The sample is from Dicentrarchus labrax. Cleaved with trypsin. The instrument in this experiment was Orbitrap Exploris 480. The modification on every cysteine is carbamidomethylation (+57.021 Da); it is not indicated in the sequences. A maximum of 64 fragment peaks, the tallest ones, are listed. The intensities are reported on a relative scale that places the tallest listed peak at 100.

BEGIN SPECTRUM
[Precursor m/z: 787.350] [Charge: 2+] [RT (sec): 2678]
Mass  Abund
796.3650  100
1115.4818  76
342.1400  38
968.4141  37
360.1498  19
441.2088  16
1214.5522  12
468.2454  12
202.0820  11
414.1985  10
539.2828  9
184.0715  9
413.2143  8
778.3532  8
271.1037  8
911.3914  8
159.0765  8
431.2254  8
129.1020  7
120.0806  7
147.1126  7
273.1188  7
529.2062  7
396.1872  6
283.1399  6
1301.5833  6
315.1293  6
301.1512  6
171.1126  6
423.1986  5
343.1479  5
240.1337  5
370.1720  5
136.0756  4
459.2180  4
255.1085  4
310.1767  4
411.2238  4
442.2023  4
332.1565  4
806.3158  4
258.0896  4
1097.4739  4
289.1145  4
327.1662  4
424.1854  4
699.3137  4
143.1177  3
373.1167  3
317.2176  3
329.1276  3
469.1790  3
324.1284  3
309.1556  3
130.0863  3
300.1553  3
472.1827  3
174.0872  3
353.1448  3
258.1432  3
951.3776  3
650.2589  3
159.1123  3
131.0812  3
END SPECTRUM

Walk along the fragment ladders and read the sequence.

At charge 2+, a precursor m/z of 787.350 gives a neutral mass of 1572.685 Da.

The y series is read from the C-terminus and starts from water plus a proton (19.018):
y1 147.1126: +128.0948 = K
y2 310.1767: +163.0641 = Y
y3 411.2238: +101.0471 = T
y4 468.2454: +57.0216 = G
y5 539.2828: +71.0374 = A
y6 699.3137: +160.0309 = C(+57.02)
y7 796.3650: +97.0513 = P
y8 911.3914: +115.0264 = D
y9 968.4141: +57.0227 = G
y10 1115.4818: +147.0677 = F
y11 1214.5522: +99.0704 = V
y12 1301.5833: +87.0311 = S
Beyond the last y ion, up to the whole peptide (MH+): 272.11 = residues left unassigned

b series, reading in from the N-terminus, initial value a proton (1.007):
b2 159.0765: +158.0692 = a gap that fits A + S, or G + T (order open)
b3 273.1188: +114.0423 = N
b4 360.1498: +87.0310 = S
b5 459.2180: +99.0682 = V

The steps fix <158.0692>NSVFGDPCAGTYK, where a mass stands for residues that they leave open.

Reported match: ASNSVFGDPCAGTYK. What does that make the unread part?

158.0692 = AS (calculated 158.069)
Peptide mass: 1572.688 Da (calculated).

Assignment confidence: 0.99
Assigned peaks:
120.08  imm(F)
129.10  y1-H2O
130.09  y1-NH3
131.08  a2
136.08  imm(Y)
147.11  y1
159.08  b2
174.09  int. SN-CO
184.07  int. SN-H2O
202.08  int. SN
255.11  b3-H2O
258.09  int. PC
271.10  int. SNS-H2O
273.12  b3
283.14  int. NSV-H2O
289.11  int. SNS
301.15  int. NSV
310.18  y2
329.13  int. PCA
332.16  a4
342.14  b4-H2O
360.15  b4
373.12  int. DPC
411.22  y3
431.23  a5
441.21  b5-H2O
459.22  b5
468.25  y4
539.28  y5
650.26  int. PCAGTY
699.31  y6
778.35  prec-H2O(2+)
796.37  y7
911.39  y8
968.41  y9
1097.47  y10-H2O
1115.48  y10
1214.55  y11
1301.58  y12